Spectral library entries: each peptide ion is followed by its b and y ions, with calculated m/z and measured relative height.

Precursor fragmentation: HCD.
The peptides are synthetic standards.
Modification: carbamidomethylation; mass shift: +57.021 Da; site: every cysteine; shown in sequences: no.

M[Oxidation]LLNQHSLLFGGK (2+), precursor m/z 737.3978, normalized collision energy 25
147.113  0.150 (y1+)
204.134  0.270 (y2+)
261.127  0.780 (b2+)
261.156  1.000 (y3+)
374.211  0.770 (b3+)
408.224  0.890 (y4+)
429.745  0.020 (y8++)
477.247  0.040 (b8++)
488.254  0.140 (b4+)
493.775  0.010 (y9++)
521.308  0.330 (y5+)
533.789  0.040 (b9++)
550.796  0.220 (y10++)
607.338  0.840 (y11++)
616.312  0.220 (b5+)
634.392  0.150 (y6+)
635.834  0.030 (b11++)
663.880  0.160 (y12++)
721.424  0.550 (y7+)
753.371  0.200 (b6+)
840.403  0.090 (b7+)
858.483  0.560 (y8+)
953.487  0.180 (b8+)
986.542  0.250 (y9+)
1066.571  0.330 (b9+)
1100.585  0.700 (y10+)
1213.640  0.550 (b10+)
1270.661  0.070 (b11+)
1326.753  0.030 (y12+)
1327.683  0.050 (b12+)

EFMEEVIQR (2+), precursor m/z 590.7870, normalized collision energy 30
175.119  0.190 (y1+)
277.118  0.380 (b2+)
303.178  0.320 (y2+)
408.159  0.060 (b3+)
416.262  0.540 (y3+)
452.731  0.070 (y7++)
515.330  0.530 (y4+)
537.201  0.030 (b4+)
644.373  0.820 (y5+)
666.244  0.020 (b5+)
773.415  1.000 (y6+)
904.456  0.830 (y7+)
1051.524  0.030 (y8+)

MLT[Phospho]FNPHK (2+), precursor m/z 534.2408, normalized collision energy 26
147.113  0.790 (y1+)
245.132  0.840 (b2+)
284.172  0.160 (y2+)
381.224  0.780 (y3+)
426.146  0.390 (b3+)
468.721  0.300 (y7++)
495.267  0.420 (y4+)
642.336  0.960 (y5+)
823.350  1.000 (y6+)
936.434  0.270 (y7+)